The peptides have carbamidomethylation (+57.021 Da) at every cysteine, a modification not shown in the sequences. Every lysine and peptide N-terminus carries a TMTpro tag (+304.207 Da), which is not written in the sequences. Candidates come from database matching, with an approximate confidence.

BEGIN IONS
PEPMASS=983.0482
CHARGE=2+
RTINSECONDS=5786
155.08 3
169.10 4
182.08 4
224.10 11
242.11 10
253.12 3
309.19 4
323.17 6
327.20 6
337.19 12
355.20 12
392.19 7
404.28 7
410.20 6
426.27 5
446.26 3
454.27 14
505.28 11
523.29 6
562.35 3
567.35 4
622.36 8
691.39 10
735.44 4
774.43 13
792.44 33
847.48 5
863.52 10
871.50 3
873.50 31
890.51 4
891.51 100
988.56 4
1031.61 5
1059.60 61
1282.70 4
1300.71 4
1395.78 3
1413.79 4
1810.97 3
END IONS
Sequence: VGTETVPAPGSLVISAY
How sure: firm
Competing matches: none in contention
Explained intensity: 84%
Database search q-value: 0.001
From protein: Phosphoribosylformylglycinamidine synthase (Pfas, D4AB17)
Taxon: Rattus norvegicus
Measured neutral mass: 1964.082 Da
Termini: one end was not made by the enzyme
Peak identities:
| m/z | ion |
|---|---|
| 155.08 | internal PG |
| 169.10 | internal PA |
| 182.08 | y1 |
| 224.10 | internal PGS-H2O |
| 242.11 | internal PGS |
| 253.12 | y2 |
| 323.17 | internal PAPG |
| 355.20 | internal PGSL |
| 404.28 | b1 |
| 410.20 | internal PAPGS |
| 454.27 | internal PGSLV |
| 523.29 | internal PAPGSL |
| 562.35 | b3 |
| 567.35 | internal PGSLVI |
| 691.39 | b4 |
| 774.43 | b5-H2O |
| 792.44 | b5 |
| 863.52 | a6 |
| 873.50 | b6-H2O |
| 891.51 | b6 |
| 988.56 | b7 |
| 1031.61 | a8 |
| 1059.60 | b8 |
| 1282.70 | b11-H2O |
| 1300.71 | b11 |
| 1395.78 | b12-H2O |
| 1413.79 | b12 |

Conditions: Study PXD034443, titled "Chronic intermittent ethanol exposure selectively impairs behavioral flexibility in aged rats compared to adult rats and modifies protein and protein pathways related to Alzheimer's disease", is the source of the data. The analysed material came from Rattus norvegicus. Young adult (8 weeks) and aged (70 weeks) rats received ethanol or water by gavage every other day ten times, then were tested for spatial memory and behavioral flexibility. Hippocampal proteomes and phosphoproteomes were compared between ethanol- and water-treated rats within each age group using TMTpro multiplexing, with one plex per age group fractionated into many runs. The sample: material: hippocampus; time: aged (70 weeks old at start); tmt mix: ethanol gavage and water gavage rats; fraction: 2. Proteins were proteolysed with trypsin. Spectra were acquired on Q Exactive HF.